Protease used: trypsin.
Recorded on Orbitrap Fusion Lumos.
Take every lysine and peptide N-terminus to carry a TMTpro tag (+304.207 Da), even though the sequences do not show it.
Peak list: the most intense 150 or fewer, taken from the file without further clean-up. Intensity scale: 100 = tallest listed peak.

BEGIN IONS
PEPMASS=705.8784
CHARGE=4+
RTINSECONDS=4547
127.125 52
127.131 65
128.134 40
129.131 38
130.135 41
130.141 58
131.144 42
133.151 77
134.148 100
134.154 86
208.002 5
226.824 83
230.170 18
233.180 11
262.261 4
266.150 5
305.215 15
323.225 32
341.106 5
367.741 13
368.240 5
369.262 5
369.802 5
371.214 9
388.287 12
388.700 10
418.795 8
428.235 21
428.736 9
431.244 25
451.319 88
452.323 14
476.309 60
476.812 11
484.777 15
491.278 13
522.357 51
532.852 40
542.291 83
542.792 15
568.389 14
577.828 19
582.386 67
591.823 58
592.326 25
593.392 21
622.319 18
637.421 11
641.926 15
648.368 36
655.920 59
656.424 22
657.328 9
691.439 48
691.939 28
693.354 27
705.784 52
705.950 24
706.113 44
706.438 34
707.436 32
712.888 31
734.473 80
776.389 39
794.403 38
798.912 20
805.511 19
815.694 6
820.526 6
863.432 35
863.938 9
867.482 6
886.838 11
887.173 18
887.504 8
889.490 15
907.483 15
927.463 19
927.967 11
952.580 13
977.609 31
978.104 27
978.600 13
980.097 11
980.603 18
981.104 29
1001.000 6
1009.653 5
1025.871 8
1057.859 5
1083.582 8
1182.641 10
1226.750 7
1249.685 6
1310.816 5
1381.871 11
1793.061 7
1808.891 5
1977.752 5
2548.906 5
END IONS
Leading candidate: LGEHNIDVLEGN(deam)EQFINAAK
Estimated probability: 95%
Calculated monoisotopic mass: 2819.4951 Da
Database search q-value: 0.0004
Source protein: Trypsin (P00761)
Organism: Sus scrofa
Precursor neutral mass: 2819.484 Da
Residues the ladder does not order: L1-H4, G11-N12, I16-N17
Identified fragments: reporter ion at 127.125, reporter ion at 127.131, reporter ion at 128.134, reporter ion at 129.131, reporter ion at 130.135, reporter ion at 130.141, reporter ion at 131.144, reporter ion at 133.151, reporter ion at 134.148, reporter ion at 134.154, cleaved tag at 305.215, b4²⁺ at 371.214, b5²⁺ at 428.235, b5²⁺ 13C at 428.736, y1 at 451.319, y1 13C at 452.323, b6²⁺ at 484.777, y2 at 522.357, b7²⁺ at 542.291, b7²⁺ 13C at 542.792, b8²⁺ at 591.823, b8²⁺ 13C at 592.326, y3 at 593.392, b9²⁺ at 648.368, b10²⁺ at 712.888, b12²⁺ at 798.912, y5 at 820.526, b13²⁺ at 863.432, b13²⁺ 13C at 863.938, b14²⁺ at 927.463, b14²⁺ 13C at 927.967, b15²⁺ at 1001.000, b7 at 1083.582, b8 at 1182.641